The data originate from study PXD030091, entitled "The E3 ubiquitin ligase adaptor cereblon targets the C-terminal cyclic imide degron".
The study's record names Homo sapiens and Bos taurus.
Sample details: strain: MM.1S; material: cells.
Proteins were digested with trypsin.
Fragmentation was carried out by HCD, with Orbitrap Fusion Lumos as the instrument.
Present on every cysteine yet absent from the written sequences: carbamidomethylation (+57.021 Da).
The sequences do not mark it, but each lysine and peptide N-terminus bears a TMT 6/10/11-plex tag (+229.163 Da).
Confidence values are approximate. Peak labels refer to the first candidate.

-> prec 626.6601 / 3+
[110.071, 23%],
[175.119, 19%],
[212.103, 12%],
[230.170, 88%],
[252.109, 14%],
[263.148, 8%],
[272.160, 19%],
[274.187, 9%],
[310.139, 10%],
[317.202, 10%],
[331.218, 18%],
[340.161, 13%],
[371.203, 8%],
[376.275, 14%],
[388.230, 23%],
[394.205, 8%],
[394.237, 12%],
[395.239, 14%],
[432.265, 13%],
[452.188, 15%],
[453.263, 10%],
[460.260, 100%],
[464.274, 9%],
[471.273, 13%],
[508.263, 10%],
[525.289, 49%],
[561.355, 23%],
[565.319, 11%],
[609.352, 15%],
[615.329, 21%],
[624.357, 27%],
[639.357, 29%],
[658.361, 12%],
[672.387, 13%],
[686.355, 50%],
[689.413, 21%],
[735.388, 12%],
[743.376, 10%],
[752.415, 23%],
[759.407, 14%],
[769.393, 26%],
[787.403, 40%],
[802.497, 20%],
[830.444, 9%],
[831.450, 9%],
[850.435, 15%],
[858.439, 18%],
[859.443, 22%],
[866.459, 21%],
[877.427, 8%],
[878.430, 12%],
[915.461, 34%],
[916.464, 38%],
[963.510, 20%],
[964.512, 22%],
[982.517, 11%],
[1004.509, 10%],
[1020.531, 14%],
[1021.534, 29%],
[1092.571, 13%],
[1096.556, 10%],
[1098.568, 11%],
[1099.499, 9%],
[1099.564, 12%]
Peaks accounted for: 175.119 = y_1 | 274.187 = y_2 | 388.230 = y_3 | 525.289 = y_4 | 263.148 = y_4^2+ | 624.357 = y_5 | 752.415 = y_6 | 866.459 = y_7 | 963.510 = y_8 | 1020.531 = y_9 | 331.218 = b_1 | 460.260 = b_2 | 686.355 = b_4 | 787.403 = b_5 | 858.439 = b_6 | 915.461 = b_7 | 371.203 = y_3-NH3 | 508.263 = y_4-NH3 | 735.388 = y_6-NH3 | 769.393 = b_5-H2O | 432.265 = a_2 | 658.361 = a_4 | 759.407 = a_5 | 830.444 = a_6 | 212.103 = int(PN) | 252.109 = int(HN) | 340.161 = int(PNQ) | 110.071 = imm H | 230.170 = intact tag | 831.450 = a_6 isotope | 916.464 = b_7 isotope | 964.512 = y_8 isotope
Ranking:
1. TEPETAGPNQVHNVR (prob. 99%)
Mods: only the fixed ones | Calculated monoisotopic mass: 1876.9594 Da | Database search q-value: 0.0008 | Precursor neutral mass: 1876.958 Da